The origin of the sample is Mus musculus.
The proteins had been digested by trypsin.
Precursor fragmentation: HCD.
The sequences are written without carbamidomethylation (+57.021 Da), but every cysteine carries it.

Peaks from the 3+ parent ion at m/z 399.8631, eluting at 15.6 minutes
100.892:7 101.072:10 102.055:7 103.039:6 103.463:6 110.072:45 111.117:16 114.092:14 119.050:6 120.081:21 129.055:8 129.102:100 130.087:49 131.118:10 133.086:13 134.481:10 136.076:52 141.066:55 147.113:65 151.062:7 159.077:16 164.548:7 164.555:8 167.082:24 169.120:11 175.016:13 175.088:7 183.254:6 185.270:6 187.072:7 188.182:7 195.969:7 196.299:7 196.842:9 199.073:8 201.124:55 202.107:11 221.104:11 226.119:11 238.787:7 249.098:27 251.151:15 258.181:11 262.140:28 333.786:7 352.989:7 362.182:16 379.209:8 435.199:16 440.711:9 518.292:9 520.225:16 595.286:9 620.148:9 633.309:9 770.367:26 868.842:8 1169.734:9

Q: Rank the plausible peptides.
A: ADIQHLEEDK (99%)

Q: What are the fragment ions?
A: 129.102: y1-H2O, 147.113: y1, 130.087: y1-NH3, 110.072: imm H, 262.140: y2, 770.367: y6, 159.077: a2, 520.225: y4, 101.072: imm Q, 440.711: y7-H2O++, 633.309: y5, 379.209: internal-IQH, 187.072: b2, 102.055: imm E

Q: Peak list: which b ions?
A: b2.

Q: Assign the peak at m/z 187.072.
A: The signal at m/z 187.072 is annotated b2: the first 2 residues (AD), charge 1+.